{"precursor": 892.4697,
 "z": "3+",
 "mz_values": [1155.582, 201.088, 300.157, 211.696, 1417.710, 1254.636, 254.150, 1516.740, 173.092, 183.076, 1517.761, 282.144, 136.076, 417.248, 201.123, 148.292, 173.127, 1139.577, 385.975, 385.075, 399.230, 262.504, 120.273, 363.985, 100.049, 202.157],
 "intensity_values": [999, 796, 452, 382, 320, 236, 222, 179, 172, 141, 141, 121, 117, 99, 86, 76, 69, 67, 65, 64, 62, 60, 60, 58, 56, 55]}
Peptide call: EAVVTTSSLTGIVYVPEHFIDEIR
ID confidence: high
PTMs: none | Formula: C121H191N29O39 | Calculated monoisotopic mass: 2674.3854 Da | Precursor mass error: +0.7 ppm | Intensity explained: 71% | Protein: Universal stress protein YxiE (yxiE, P42297) | Protein positions: 41-64 | Species: Bacillus subtilis | Precursor neutral mass: 2674.387 Da | Residues the ladder does not order: E1-A2, T5-V13, P16-D21, E22-R24
Fragment matches: 417.248 y3 | 1155.582 y9 | 1254.636 y10 | 1417.710 y11 | 201.088 b2 | 300.157 b3 | 399.230 b4 | 183.076 b2-H2O | 282.144 b3-H2O | 173.092 a2 | 173.127 internal VT-CO | 201.123 internal VT | 136.076 Y immonium

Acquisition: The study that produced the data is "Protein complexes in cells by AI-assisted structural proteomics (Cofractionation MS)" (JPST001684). Biological source: Bacillus subtilis subsp. subtilis str. 168. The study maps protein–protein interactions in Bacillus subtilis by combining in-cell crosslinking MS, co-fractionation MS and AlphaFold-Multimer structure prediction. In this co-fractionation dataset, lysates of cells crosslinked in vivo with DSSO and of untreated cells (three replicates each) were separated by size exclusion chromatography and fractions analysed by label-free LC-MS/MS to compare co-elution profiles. Conditions of this sample: strain: 168. Digestion was done with trypsin. Instrument used: Q Exactive.